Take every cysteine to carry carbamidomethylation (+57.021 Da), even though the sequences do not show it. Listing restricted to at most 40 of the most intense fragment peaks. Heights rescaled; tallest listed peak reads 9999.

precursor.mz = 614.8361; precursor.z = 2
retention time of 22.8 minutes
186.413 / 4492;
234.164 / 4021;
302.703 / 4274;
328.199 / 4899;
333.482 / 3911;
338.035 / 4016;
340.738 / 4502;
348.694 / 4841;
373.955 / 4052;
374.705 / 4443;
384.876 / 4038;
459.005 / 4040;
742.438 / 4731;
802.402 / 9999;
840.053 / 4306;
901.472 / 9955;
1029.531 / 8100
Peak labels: b(3) = 328.199, y(7) = 802.402, y(8) = 901.472, y(9) = 1029.531
What it could be:
* AKQVGVEDVQR (prob. 90%)
Calculated mass: 1227.6571 Da
Error: +0.4 ppm
Intensity explained: 37%
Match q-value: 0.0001
Source protein: RuvB-like helicase (CTHT_0006170, G0RYC2)
Position in protein: 417-427
Species: Chaetomium thermophilum
Observed mass: 1227.658 Da
Residues whose order the peaks leave open: A1-K2, G5-R11

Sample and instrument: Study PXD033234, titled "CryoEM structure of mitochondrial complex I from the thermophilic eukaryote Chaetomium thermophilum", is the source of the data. Biological source: Thermochaetoides thermophila. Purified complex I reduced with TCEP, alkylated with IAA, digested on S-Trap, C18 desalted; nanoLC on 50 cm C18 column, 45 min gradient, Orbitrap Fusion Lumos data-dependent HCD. Recorded for this sample: material: purified mitochondrial complex I. Enzymatic digestion was performed using trypsin. MS/MS on Orbitrap Fusion Lumos, fragmentation by HCD.